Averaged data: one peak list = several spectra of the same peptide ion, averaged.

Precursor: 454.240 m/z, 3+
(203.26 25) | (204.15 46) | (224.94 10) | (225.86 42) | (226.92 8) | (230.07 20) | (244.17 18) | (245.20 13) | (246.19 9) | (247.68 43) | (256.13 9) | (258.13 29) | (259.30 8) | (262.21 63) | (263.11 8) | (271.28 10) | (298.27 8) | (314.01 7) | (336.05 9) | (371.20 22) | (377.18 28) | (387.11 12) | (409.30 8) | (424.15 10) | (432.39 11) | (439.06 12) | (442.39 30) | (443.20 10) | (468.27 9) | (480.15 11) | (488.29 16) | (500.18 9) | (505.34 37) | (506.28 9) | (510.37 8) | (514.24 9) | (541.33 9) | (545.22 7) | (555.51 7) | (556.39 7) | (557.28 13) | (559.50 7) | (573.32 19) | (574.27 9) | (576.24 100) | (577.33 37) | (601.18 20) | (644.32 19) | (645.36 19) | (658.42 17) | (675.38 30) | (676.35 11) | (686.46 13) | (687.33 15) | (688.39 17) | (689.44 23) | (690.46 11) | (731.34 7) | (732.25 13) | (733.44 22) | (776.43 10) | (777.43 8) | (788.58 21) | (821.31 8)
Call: AWIAMLVAQDSR - 99%
PTMs: none | Calculated mass: 1359.6969 Da | Share of listed intensity explained: 41% | Bond coverage: 9 of 11 | Order taken from the database: A4-M5, S11-R12
Marked peaks:
mz,ion
576.24,y5
262.21,y2
577.33,y5 M+1
505.34,y4
675.38,y6
258.13,b2
377.18,y3
371.20,b3
573.32,b5
645.36,y11²⁺
244.17,y2-H2O
488.29,y4-NH3
686.46,b6
676.35,y6 M+1
574.27,b5 M+1
506.28,y4 M+1

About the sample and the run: Species sampled: Escherichia coli. Fragmentation type: HCD. Fragment m/z values are accurate only to about 0.5.